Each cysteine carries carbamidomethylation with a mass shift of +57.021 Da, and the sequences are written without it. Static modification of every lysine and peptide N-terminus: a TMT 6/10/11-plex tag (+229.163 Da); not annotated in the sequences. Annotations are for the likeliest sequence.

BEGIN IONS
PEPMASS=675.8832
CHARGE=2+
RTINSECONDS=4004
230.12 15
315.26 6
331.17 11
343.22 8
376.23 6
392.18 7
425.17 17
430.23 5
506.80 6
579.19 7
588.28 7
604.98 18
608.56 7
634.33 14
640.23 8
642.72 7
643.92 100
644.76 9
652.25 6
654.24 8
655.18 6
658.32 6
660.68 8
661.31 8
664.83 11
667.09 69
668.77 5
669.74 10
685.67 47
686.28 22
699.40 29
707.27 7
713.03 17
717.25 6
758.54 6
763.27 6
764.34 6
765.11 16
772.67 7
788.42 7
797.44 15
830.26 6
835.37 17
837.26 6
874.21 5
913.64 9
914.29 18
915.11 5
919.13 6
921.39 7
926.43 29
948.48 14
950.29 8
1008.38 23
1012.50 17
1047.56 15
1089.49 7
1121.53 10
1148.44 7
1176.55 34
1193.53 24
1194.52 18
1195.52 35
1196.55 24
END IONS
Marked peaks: 921.39 -> y7, 1008.38 -> y8 +S, 343.22 -> b1 +L, 430.23 -> b2 +S, 707.27 -> b4 +YN, 835.37 -> b5 +Q, 948.48 -> b6 +L, 1047.56 -> b7 +V, 1176.55 -> b8 +E, 315.26 -> a1, 667.09 -> parent-H2O++
Match: LSYNQLVER (almost certain)
Modified residues: only the fixed ones; Molecular formula: C57[13C]4H100N15[15N]O18; Monoisotopic mass: 1349.7506 Da; Precursor mass error: +0.9 ppm; Cleavages seen: 7 of 8; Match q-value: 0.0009; Precursor neutral mass: 1349.752 Da

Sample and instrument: Origin (species): Homo sapiens. Peptides were generated by digestion with trypsin. MS/MS on Orbitrap Fusion, fragmentation by CID. Fragment m/z values are accurate only to about 0.5.